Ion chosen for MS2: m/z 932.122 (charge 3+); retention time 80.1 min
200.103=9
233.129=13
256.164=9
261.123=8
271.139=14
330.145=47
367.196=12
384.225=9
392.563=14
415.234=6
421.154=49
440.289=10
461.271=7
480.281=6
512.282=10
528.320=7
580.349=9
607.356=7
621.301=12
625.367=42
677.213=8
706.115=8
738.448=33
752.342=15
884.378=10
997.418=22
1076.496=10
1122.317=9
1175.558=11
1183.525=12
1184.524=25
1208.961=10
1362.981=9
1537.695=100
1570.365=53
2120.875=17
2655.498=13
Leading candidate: QAAILAGIPYC[+57.0215]VPAWSVNMMC[+57.0215]GSGLK
Conf.: 90%
Mods: carbamidomethylation on C11 and carbamidomethylation on C21
Chemical formula: C123H196N32O34S4
Backbone bonds with an ion: 11 of 25
Protein: Acetyl-CoA acetyltransferase, cytosolic (A0A5K4F2Y1)
Position in protein: 81-106
Neutral mass: 2793.344 Da
Order taken from the database: Q1-A2, L5-G7, P9-V12, P13-W15, S16-V17, N18-M19, G22-K26
Ion assignments:
200.10	b(2)
233.13	PY-CO internal
256.16	AAI internal
261.12	PY internal
271.14	b(3)
367.20	b(4)-NH3
384.23	b(4)
421.15	PYC[+57.0215] internal
461.27	y(5)
480.28	b(5)-NH3
607.36	b(7)-H2O
621.30	y(6)
625.37	b(7)
738.45	b(8)
752.34	y(7)
997.42	y(9)
1076.50	y(19)-H2O++
1183.53	y(11)
1537.70	y(14)

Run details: Taxonomy: Schistosoma mansoni. Digestion of the proteins employed trypsin.